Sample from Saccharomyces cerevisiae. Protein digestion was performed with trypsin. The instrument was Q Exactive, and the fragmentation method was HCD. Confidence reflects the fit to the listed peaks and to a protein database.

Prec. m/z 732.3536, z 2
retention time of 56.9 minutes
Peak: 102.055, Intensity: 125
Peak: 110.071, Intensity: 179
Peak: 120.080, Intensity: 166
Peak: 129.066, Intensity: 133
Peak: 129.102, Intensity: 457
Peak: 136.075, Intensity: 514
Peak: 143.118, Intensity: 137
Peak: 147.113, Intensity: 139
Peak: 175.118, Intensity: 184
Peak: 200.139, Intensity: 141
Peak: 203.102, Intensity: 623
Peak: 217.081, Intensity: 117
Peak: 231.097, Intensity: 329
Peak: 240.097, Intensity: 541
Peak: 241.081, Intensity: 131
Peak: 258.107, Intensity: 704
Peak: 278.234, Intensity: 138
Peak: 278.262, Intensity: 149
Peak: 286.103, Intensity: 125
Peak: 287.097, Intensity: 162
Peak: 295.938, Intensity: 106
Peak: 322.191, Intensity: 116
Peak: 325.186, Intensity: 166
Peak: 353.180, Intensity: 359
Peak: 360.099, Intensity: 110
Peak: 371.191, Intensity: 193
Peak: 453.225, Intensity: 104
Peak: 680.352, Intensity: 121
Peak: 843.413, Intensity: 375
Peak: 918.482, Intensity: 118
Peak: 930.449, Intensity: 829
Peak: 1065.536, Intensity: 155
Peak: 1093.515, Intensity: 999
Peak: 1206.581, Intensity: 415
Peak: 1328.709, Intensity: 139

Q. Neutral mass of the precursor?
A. Multiplying (m/z − 1.00728) by 2 gives a neutral mass of 1462.693 Da.

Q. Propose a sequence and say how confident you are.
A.
1. EQIYSYQVMFR: almost certain

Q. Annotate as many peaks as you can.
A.
1093.52 → y8
930.45 → y7
258.11 → b2
240.10 → b2-18
136.08 → imm(Y)
1206.58 → y9
843.41 → y6
353.18 → b3-18
371.19 → b3
175.12 → y1
120.08 → imm(F)
241.08 → b2-17
102.06 → a1
680.35 → y5
453.23 → y3